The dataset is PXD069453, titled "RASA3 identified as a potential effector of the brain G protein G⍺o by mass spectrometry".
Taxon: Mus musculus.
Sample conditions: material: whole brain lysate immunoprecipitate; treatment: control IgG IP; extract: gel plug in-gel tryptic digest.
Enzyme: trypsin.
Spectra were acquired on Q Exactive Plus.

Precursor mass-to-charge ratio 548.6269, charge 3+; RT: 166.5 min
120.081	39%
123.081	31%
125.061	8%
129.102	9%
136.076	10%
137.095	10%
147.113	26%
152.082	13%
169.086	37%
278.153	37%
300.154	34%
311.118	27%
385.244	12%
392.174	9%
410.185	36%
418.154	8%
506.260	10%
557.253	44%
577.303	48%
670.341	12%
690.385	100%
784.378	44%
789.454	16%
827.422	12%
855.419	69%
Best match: (+42.01)-HMVFLGGAVLADIMK
ID confidence: 90%
Other possibilities: nothing close
Formula: C75H122N18O19S2
Calculated mass: 1642.8575 Da
Mass error: +0.8 ppm
Matched intensity: 83%
Cleavages seen: 11 of 14
From protein: Actin-related protein 2 (Actr2, P61161)
Position in protein: 352-366
Stretches of unproven order: H1-M2, D12-I13
Annotation: 120.081 -> imm. F; 129.102 -> y1-H2O+; 147.113 -> y1+; 152.082 -> a1+; 278.153 -> y2+; 300.154 -> internal-LAD; 311.118 -> b2+; 392.174 -> b3-H2O+; 410.185 -> b3+; 506.260 -> y4+; 557.253 -> b4+; 577.303 -> y5+; 670.341 -> b5+; 690.385 -> y6+; 784.378 -> b7+; 789.454 -> y7+; 827.422 -> a8+; 855.419 -> b8+